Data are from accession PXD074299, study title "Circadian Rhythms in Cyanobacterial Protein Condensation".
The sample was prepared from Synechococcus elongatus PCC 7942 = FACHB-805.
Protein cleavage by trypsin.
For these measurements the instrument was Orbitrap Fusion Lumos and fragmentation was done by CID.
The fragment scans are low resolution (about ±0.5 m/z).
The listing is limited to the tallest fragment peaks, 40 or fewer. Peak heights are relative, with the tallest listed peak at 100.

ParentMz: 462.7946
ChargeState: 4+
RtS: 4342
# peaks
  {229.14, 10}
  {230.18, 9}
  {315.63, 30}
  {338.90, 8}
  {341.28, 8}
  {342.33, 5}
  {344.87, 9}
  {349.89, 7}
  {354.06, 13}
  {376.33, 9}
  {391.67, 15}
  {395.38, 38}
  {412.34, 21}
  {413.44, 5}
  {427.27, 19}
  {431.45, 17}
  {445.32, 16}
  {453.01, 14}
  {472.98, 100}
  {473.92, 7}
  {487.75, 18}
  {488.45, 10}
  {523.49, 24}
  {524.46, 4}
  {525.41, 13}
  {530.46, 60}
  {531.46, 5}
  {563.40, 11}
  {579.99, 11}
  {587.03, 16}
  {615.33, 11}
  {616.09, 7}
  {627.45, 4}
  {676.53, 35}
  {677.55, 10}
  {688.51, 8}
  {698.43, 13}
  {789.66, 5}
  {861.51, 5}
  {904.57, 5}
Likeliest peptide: [TMT6plex]-SVFIIDPNK[TMT6plex]K[TMT6plex] [0.99]
Mods: a TMT 6/10/11-plex tag on the N-terminus, a TMT 6/10/11-plex tag on K9 and a TMT 6/10/11-plex tag on K10; Elemental formula: C78[13C]12H149N16[15N]3O21; Calculated monoisotopic mass: 1847.1489 Da; Share of listed intensity explained: 53%; Bonds covered: 5 of 9; Measured neutral mass: 1847.149 Da; Stretches of unproven order: S1-F3, P7-K9
Annotated peaks: 338.90: b4^2 | 354.06: y5^3 | 376.33: y1 | 391.67: y6^3 | 395.38: b5^2 | 453.01: b6^2 | 472.98: y4^2 | 530.46: y5^2 | 563.40: b3 | 587.03: y6^2 | 676.53: b4 | 677.55: b4 13C | 789.66: b5 | 904.57: b6